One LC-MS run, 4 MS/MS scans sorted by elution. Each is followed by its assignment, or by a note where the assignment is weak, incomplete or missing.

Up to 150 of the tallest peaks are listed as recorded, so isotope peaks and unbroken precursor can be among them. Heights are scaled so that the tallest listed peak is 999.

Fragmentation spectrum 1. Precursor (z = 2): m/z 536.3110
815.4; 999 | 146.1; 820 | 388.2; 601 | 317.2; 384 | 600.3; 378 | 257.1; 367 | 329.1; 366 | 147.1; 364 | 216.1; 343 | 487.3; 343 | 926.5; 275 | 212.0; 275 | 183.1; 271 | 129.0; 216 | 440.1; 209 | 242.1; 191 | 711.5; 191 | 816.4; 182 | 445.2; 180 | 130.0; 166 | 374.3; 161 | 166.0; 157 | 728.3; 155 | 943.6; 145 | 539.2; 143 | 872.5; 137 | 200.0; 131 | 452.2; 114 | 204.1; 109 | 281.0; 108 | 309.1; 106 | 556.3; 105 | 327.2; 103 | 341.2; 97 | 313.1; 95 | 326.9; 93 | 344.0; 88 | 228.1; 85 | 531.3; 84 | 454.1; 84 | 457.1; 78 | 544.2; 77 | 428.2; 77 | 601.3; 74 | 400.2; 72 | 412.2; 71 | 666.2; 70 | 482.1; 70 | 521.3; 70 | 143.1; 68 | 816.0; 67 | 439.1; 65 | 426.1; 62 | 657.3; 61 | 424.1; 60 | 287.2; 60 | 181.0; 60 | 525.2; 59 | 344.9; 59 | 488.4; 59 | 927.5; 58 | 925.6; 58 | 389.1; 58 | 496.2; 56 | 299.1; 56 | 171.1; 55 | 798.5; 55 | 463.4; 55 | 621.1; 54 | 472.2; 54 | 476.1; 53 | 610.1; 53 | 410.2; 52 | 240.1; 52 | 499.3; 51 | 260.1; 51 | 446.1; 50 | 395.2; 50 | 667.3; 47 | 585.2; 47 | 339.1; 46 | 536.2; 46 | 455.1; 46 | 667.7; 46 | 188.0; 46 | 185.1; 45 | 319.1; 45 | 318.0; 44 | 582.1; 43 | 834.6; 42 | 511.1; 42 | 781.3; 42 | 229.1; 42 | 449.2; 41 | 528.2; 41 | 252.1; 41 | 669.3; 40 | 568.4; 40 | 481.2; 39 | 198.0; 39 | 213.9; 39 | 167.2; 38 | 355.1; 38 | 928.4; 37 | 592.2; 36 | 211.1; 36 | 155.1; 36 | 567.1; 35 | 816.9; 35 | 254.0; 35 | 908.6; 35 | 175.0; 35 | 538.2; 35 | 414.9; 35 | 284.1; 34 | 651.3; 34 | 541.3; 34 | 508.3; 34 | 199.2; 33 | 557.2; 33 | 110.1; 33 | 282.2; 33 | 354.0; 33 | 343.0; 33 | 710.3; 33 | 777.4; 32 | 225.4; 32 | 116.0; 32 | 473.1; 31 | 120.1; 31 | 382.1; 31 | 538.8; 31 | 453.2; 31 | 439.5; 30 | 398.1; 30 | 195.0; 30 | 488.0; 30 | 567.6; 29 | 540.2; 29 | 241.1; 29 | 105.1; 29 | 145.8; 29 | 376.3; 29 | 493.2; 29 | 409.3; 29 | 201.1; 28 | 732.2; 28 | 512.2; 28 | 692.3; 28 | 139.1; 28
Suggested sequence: [Carbamidomethyl]-AQSQLVAGIK
Reliability: 80%
Fragment assignments:
- 147.1: y1
- 260.1: y2
- 317.2: y3
- 388.2: y4
- 487.3: y5
- 600.3: y6
- 728.3: y7
- 815.4: y8
- 943.6: y9
- 129.0: b1
- 257.1: b2
- 344.0: b3
- 472.2: b4
- 585.2: b5
- 242.1: y2-18
- 711.5: y7-17
- 798.5: y8-17
- 926.5: y9-17
- 240.1: b2-17
- 327.2: b3-17
- 454.1: b4-18
- 389.1: y4 isotope
- 601.3: y6 isotope
- 927.5: y9-17 isotope

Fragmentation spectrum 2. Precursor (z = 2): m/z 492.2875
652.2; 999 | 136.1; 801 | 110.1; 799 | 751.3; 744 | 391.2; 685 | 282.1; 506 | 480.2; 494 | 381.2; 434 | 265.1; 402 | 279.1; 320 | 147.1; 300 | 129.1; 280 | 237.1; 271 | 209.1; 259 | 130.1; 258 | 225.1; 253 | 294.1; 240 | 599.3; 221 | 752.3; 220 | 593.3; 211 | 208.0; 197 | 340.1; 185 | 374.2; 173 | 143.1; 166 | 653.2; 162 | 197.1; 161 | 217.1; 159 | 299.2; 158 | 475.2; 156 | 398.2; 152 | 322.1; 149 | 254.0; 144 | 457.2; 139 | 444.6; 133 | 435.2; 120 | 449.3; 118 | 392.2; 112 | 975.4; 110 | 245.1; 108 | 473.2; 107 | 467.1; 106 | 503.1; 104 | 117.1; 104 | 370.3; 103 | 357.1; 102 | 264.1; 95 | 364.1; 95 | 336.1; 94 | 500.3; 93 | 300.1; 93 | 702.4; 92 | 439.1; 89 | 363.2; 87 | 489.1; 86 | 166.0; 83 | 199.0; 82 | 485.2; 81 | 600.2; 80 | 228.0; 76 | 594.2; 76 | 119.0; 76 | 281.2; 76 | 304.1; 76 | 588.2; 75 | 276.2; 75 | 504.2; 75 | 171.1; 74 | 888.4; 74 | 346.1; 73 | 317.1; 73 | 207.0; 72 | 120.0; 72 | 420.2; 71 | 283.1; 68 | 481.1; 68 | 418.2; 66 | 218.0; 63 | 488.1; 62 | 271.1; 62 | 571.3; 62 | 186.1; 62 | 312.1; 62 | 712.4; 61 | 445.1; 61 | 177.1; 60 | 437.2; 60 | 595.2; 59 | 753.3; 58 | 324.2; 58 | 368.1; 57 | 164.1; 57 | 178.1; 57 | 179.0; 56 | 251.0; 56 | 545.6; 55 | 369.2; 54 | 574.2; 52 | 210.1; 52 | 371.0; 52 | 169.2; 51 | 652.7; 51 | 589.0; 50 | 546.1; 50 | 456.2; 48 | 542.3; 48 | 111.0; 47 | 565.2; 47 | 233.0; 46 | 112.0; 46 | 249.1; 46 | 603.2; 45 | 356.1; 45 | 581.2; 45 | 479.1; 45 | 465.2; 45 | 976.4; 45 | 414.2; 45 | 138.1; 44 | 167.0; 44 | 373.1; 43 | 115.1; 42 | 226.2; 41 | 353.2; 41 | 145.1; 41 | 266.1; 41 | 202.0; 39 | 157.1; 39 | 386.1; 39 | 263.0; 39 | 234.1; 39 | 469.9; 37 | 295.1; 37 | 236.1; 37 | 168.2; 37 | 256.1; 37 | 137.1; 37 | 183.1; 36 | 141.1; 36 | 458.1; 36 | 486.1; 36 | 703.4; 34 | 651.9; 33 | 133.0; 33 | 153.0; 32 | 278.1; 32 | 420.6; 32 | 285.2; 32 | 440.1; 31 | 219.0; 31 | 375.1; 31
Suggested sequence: [Carbamidomethyl]-SHVVIPFK
Reliability: 50%
Other contenders: SH[Carbamidomethyl]VVIPFK [20%]
Fragment assignments (best match):
- 147.1: y1
- 294.1: y2
- 391.2: y3
- 702.4: y6
- 145.1: b1
- 282.1: b2
- 381.2: b3
- 480.2: b4
- 593.3: b5
- 129.1: y1-18
- 276.2: y2-18
- 374.2: y3-17
- 264.1: b2-18
- 363.2: b3-18
- 117.1: a1
- 254.0: a2
- 353.2: a3
- 110.1: imm. H
- 375.1: y3-17 isotope
- 392.2: y3 isotope
- 481.1: b4 isotope
- 594.2: b5 isotope
- 703.4: y6 isotope

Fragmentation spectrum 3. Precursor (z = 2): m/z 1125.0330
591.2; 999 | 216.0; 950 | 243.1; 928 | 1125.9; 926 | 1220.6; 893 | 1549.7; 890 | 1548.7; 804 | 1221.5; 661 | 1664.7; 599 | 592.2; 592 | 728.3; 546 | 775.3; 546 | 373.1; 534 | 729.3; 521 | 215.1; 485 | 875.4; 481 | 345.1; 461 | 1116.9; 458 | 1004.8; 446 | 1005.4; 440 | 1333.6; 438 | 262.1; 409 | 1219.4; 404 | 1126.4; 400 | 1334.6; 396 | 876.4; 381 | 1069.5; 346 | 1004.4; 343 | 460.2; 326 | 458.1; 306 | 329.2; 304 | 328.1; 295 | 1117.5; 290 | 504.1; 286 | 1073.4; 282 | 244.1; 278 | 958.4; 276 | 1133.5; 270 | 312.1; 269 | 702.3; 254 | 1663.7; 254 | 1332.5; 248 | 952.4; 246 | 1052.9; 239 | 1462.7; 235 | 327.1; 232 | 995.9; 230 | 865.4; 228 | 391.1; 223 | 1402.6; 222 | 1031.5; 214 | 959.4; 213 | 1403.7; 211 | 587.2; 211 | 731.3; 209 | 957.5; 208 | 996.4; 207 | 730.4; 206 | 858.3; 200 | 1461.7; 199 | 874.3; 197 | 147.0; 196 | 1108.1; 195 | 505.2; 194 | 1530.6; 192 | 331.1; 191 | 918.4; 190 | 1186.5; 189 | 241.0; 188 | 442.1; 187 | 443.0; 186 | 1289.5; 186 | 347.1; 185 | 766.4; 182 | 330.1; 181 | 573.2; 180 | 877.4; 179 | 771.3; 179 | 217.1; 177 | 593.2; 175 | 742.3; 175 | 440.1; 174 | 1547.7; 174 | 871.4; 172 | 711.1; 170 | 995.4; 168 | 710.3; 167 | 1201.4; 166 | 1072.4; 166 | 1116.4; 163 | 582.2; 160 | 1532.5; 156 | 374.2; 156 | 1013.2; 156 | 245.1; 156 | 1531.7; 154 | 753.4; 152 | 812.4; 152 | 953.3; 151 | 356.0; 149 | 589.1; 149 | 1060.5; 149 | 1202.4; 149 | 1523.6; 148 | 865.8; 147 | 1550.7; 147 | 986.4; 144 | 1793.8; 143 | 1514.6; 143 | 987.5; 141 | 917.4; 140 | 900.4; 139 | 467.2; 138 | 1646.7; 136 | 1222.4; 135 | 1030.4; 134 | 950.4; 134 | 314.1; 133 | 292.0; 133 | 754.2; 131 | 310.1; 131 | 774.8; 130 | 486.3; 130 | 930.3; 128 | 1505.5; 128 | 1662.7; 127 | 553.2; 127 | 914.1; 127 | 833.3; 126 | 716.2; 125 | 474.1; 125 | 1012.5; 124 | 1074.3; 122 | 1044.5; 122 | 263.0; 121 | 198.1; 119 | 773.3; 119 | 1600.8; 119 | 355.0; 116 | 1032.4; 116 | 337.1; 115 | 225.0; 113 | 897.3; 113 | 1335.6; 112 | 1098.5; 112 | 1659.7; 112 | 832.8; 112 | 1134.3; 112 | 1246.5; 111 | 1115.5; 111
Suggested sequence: IESQENSKLSQ[Deamidated]EFHSLEDK
Reliability: 60%
Other contenders: IESQEN[Deamidated]SKLSQEFHSLEDK [30%]
Fragment assignments (best match):
- 147.0: y1
- 262.1: y2
- 391.1: y3
- 504.1: y4
- 591.2: y5
- 728.3: y6
- 875.4: y7
- 1004.4: y8
- 1133.5: y9
- 1220.6: y10
- 1333.6: y11
- 1461.7: y12
- 731.3: y12(2+)
- 1548.7: y13
- 775.3: y13(2+)
- 1662.7: y14
- 243.1: b2
- 458.1: b4
- 587.2: b5
- 486.3: y4-18
- 573.2: y5-18
- 986.4: y8-18
- 225.0: b2-18
- 312.1: b3-18
- 440.1: b4-18
- 771.3: b7-17
- 1012.5: b9-17
- 1098.5: b10-18
- 215.1: a2
- 1221.5: y10 isotope
- 1334.6: y11 isotope
- 1549.7: y13 isotope

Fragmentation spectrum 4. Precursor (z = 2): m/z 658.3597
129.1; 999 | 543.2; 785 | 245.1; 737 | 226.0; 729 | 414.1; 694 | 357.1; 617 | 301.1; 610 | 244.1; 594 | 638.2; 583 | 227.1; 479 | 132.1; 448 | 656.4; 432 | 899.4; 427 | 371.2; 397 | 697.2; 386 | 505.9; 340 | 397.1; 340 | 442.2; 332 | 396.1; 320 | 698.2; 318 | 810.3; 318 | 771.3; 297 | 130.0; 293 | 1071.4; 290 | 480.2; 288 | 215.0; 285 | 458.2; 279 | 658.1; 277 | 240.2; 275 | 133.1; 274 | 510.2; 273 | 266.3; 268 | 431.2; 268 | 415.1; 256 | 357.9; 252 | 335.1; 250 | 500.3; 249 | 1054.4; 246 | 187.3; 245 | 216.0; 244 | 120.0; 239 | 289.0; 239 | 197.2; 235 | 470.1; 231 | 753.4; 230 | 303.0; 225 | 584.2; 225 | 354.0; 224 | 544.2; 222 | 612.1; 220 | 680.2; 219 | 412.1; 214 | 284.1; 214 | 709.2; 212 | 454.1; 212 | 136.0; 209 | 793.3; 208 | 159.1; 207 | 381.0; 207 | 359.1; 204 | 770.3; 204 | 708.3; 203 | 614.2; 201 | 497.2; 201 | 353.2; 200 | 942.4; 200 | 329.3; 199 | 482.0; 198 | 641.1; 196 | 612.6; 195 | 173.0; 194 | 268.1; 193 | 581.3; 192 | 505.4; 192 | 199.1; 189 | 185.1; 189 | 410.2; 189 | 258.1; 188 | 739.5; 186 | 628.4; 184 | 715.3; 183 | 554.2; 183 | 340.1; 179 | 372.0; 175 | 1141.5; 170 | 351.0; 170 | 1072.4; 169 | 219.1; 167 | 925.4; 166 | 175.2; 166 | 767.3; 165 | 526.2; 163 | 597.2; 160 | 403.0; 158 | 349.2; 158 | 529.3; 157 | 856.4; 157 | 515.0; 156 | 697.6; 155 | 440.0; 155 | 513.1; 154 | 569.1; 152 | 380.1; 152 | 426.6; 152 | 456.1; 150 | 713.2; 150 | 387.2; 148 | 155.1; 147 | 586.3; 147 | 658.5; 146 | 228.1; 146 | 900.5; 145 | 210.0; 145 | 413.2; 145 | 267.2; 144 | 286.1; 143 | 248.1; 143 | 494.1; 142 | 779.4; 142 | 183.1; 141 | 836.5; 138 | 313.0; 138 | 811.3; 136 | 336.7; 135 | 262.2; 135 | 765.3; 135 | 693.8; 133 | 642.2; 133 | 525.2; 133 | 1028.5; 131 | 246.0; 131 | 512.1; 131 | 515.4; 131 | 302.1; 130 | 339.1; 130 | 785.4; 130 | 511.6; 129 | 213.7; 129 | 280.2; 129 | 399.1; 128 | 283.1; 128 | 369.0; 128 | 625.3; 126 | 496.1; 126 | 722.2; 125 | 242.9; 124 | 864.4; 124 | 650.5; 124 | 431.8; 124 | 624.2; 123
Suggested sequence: [Carbamyl]-EKLEATINELI
Reliability: 75%
Fragment assignments:
- 132.1: y1
- 245.1: y2
- 173.0: b1
- 301.1: b2
- 414.1: b3
- 543.2: b4
- 614.2: b5
- 715.3: b6
- 942.4: b8
- 1071.4: b9
- 283.1: b2-18
- 284.1: b2-17
- 396.1: b3-18
- 397.1: b3-17
- 525.2: b4-18
- 526.2: b4-17
- 597.2: b5-17
- 925.4: b8-17
- 1054.4: b9-17
- 415.1: b3 isotope
- 544.2: b4 isotope
- 1072.4: b9 isotope

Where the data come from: The digesting enzyme was trypsin. These are HCD spectra. The fragment scans are low resolution (about ±0.5 m/z).